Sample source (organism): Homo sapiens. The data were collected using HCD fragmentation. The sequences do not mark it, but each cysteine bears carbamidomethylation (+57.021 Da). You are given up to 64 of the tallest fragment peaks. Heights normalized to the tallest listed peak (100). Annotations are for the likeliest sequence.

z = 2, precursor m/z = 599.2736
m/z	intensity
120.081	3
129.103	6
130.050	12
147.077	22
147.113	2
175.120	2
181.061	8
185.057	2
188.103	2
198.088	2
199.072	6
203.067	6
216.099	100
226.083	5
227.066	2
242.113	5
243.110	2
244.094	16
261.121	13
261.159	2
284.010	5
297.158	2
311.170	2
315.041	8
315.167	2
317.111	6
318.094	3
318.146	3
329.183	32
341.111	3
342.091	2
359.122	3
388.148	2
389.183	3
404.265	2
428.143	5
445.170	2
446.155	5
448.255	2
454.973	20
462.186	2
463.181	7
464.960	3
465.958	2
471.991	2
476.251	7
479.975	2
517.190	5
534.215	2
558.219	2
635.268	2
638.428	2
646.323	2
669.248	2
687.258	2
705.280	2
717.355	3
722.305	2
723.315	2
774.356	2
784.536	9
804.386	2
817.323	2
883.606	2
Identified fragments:
- 216.099: b2
- 329.183: b3
- 147.077: y1
- 244.094: y2-NH3
- 261.121: y2
- 130.050: y1-NH3
- 476.251: b4
- 463.181: y4
- 199.072: b2-NH3
- 203.067: SD internal
- 317.111: SDN internal
- 446.155: y4-NH3
- 517.190: y5-NH3
- 359.122: y3-NH3
- 717.355: b7-H2O
- 120.081: Imm-F
- 388.148: ASDN internal
- 243.110: y2-H2O
- 188.103: a2
- 534.215: y5
- 705.280: y7-NH3
- 635.268: y6
- 445.170: y4-H2O
- 448.255: a4
- 261.159: IF internal
- 185.057: SD-H2O internal
- 311.170: b3-H2O
- 804.386: b8-H2O
- 198.088: b2-H2O
- 646.323: b6-H2O
- 722.305: y7
Ranked matches:
1. SQIFSTASDNQ, very high, 99%
Modifications: none
Formula: C49H76N14O21
Calculated monoisotopic mass: 1196.5309 Da
Intensity explained: 69%
Source protein: Endoplasmic reticulum chaperone BiP (HSPA5, P11021)
Location: 448-458
Order not shown by the fragments: S1-Q2, S8-D9